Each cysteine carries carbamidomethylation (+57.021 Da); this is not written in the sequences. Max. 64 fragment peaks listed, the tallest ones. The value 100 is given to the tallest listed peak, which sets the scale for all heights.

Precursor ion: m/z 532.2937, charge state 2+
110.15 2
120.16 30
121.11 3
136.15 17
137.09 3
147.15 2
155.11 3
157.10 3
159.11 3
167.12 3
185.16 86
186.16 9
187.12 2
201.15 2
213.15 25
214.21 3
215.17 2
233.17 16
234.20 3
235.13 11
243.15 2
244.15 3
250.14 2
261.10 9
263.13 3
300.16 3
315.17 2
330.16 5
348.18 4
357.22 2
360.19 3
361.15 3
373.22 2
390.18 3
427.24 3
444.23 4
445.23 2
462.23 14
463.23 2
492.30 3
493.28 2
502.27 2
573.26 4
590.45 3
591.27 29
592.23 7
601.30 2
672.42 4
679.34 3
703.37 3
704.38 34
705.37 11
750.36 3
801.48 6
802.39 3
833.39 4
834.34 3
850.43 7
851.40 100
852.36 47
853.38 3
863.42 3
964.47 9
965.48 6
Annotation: 348.18 (y2 +YR(+10)); 462.23 (y3 +N); 591.27 (y4 +E); 704.38 (y5 +L); 851.40 (y6 +F); 964.47 (y7 +I); 213.15 (b2 +VI); 360.19 (b3 +F); 167.12 (y1-H2O); 330.16 (y2-H2O); 444.23 (y3-H2O); 573.26 (y4-H2O); 833.39 (y6-H2O); 185.16 (y1 or a2); 120.16 (imm. F); 136.15 (imm. Y); 463.23 (y3 iso1); 592.23 (y4 iso1); 705.37 (y5 iso1); 852.36 (y6 iso1); 965.48 (y7 iso1)
Rank 1: VIFLENYR(+10) (secure)
Elemental formula: C44[13C]6H76N8[15N]4O13; Calculated mass: 1062.5737 Da; Explained intensity: 74%; Backbone bonds with an ion: 6 of 7; Residues whose order the peaks leave open: Y7-R8

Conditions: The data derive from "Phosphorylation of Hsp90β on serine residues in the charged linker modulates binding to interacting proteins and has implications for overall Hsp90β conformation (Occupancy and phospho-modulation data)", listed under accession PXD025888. The sample derives from Homo sapiens. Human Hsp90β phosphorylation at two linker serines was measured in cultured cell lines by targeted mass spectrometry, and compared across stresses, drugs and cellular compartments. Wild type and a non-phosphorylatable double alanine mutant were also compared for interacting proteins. Run on Orbitrap Fusion. Fragment tolerance: 0.5 m/z.